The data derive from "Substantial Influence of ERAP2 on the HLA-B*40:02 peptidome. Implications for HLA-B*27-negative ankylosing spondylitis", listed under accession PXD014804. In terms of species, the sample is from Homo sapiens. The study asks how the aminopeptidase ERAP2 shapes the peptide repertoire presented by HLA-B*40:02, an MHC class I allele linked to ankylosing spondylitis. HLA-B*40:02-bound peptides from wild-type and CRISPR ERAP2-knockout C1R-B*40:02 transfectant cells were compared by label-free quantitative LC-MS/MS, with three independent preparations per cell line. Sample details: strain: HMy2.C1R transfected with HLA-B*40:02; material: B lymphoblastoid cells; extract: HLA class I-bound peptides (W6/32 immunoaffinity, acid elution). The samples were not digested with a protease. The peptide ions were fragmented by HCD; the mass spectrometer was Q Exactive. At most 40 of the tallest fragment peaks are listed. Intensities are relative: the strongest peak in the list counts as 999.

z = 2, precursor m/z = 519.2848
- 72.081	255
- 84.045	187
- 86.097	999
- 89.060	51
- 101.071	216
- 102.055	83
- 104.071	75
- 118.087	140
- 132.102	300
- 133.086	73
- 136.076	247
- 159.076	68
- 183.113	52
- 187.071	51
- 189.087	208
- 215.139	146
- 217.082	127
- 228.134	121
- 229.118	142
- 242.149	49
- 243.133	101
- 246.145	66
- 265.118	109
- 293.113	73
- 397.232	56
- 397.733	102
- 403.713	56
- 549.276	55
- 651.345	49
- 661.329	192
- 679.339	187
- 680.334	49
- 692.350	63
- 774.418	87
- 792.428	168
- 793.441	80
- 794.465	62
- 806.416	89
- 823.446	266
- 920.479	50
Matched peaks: 118.087 y1 | 246.145 y2 | 679.339 b6 | 792.428 b7 | 920.479 b8 | 228.134 y2-H2O | 229.118 y2-NH3 | 661.329 b6-H2O | 774.418 b7-H2O | 102.055 a1 | 651.345 a6 | 215.139 int. EL-CO | 242.149 int. IQ | 243.133 int. EL | 72.081 imm. V | 84.045 imm. E-H2O | 86.097 imm. L/I | 101.071 imm. Q
Proposed sequence: EELHGLIQV
P(correct): 90%
Mods: none | Bond coverage: 3 of 8 | Protein's organism: Homo sapiens | Residues whose order the peaks leave open: E1-L6